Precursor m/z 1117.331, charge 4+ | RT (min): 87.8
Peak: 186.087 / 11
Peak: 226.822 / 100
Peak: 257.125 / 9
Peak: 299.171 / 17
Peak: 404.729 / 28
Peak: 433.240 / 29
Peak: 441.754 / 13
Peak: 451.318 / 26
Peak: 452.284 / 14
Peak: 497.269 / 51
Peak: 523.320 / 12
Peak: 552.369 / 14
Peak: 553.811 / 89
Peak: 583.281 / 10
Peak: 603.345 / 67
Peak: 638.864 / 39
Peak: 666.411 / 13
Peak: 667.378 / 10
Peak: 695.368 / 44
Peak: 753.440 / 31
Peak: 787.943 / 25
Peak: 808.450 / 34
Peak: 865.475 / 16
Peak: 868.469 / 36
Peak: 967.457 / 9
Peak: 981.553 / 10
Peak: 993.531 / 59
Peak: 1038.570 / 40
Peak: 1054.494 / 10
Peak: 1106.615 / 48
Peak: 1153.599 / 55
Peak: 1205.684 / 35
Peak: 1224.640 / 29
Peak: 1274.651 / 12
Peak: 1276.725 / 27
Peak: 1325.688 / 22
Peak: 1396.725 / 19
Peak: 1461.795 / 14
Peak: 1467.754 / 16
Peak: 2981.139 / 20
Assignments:
- 451.318: y1
- 552.369: y2
- 666.411: y3
- 753.440: y4
- 868.469: y5
- 981.553: y6
- 1038.570: y7
- 452.284: b1
- 523.320: b2
- 695.368: b4
- 808.450: b5
- 865.475: b6
- 993.531: b7
- 1106.615: b8
- 1205.684: b9
- 1276.725: b10
- 1461.795: b12
- 186.087: GQ internal
- 257.125: QQ internal
- 299.171: LGQ internal
- 583.281: PAGQTQ internal
Leading candidate: [TMTpro]-FAGDLGQLVAGQIMQSPAGQTQQGQALAATANGIDSNTK[TMTpro] [highly likely, 90%]
Modifications: a TMTpro tag on the N-terminus and a TMTpro tag on K39
Elemental formula: C178[13C]14H315N51[15N]4O64S
Monoisotopic mass: 4465.3157 Da
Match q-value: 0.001
Precursor neutral mass: 4465.295 Da

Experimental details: The sample was digested using trypsin. The data come from Orbitrap Fusion Lumos.